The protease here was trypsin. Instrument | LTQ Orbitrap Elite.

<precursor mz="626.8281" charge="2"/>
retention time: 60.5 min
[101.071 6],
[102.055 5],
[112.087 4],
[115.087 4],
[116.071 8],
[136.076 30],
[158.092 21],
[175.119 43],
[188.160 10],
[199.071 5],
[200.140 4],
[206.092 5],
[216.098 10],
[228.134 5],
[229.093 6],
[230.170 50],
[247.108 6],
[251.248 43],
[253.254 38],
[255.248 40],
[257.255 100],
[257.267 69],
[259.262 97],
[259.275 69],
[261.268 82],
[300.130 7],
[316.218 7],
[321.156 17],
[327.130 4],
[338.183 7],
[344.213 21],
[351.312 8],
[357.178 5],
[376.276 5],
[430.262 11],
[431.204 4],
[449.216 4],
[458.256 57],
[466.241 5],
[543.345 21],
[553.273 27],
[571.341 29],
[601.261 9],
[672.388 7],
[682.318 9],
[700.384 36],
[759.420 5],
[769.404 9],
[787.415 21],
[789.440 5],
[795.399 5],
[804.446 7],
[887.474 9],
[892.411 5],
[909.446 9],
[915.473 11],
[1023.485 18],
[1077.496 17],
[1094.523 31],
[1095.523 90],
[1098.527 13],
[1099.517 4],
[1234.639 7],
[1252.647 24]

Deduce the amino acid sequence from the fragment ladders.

Converting the precursor at m/z 626.8281 (2+) to neutral mass gives 1251.642 Da.

For the y series, read from the C-terminus and start from water plus a proton (19.018):
y1 175.119: +156.101 = R
y2 338.183: +163.064 = Y
y3 466.241: +128.058 = Q
y4 553.273: +87.032 = S
y5 682.318: +129.045 = E
y6 795.399: +113.081 = L/I
y7 909.446: +114.047 = N
Delta (MH+ - last y): 343.20 = N with the terminal +229.16

b series, reading in from the N-terminus, initial value a proton (1.007):
b1 344.213: +343.206 = N with the terminal +229.16
b2 458.256: +114.043 = N
b3 571.341: +113.085 = L/I
b4 700.384: +129.043 = E
b5 787.415: +87.031 = S
b6 915.473: +128.058 = Q
Taking water and the last b ion from MH+ leaves 319.17 = a gap that may be R + Y (this step gives no order)

Match: (+229.16)-NNIESQYR, calculated mass 1251.641 Da. The ladders do not distinguish L from I.

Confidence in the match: 99%
Assigned peaks: 458.256 -> b2, 230.170 -> whole tag, 175.119 -> y1, 700.384 -> b4, 136.076 -> imm(Y), 571.341 -> b3, 553.273 -> y4, 1252.647 -> precursor, 543.345 -> a3, 787.415 -> b5, 158.092 -> y1-NH3, 344.213 -> b1, 321.156 -> y2-NH3, 430.262 -> a2, 915.473 -> b6, 682.318 -> y5, 769.404 -> b5-H2O, 909.446 -> y7, 887.474 -> a6, 316.218 -> a1, 338.183 -> y2, 672.388 -> a4, 101.071 -> imm(Q), 892.411 -> y7-NH3, 795.399 -> y6, 102.055 -> imm(E), 759.420 -> a5, 357.178 -> int. NIE, 466.241 -> y3, 112.087 -> imm(R-NH3), 449.216 -> y3-NH3